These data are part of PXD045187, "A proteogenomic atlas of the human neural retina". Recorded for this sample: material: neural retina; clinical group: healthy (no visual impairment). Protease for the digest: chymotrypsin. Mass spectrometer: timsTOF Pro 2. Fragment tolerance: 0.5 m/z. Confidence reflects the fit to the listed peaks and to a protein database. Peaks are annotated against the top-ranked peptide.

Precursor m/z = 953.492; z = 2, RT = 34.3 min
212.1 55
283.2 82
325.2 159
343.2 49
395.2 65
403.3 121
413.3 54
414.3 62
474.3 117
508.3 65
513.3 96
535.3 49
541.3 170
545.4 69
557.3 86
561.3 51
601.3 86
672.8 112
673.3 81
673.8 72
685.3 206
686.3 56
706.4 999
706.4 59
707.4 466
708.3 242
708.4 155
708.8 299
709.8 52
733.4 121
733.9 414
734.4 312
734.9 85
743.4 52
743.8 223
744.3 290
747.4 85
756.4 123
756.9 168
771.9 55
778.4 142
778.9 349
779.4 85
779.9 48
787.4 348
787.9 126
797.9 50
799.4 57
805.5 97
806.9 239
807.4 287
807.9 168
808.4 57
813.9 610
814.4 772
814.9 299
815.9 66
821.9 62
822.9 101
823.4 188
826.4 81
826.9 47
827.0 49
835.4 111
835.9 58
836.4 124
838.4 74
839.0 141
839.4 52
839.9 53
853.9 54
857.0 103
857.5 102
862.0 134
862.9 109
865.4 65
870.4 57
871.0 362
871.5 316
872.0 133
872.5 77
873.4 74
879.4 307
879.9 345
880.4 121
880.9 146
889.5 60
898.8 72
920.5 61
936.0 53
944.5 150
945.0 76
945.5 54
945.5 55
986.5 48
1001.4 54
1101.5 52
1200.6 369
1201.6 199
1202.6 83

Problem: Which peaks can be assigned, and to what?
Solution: y4 = 395.2 | y5 = 508.3 | y7 = 706.4 | y8 = 805.5 | y16^2 = 822.9 | b8-NH3 = 870.4 | b17^2 or y17-H2O^2 = 871.0 | y17^2 = 879.9 | y9 = 920.5 | precursor-H2O^2 = 944.5 | b9 = 986.5 | y10-H2O = 1001.4 | b10 = 1101.5 | b11 = 1200.6 | b11+i = 1201.6

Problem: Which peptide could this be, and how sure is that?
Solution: FNGANVRQVDVPTLTGAF (almost certain)

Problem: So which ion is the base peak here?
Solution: The ion at m/z 706.4 is y7, corresponding to the last 7 residues (PTLTGAF), charge 1+.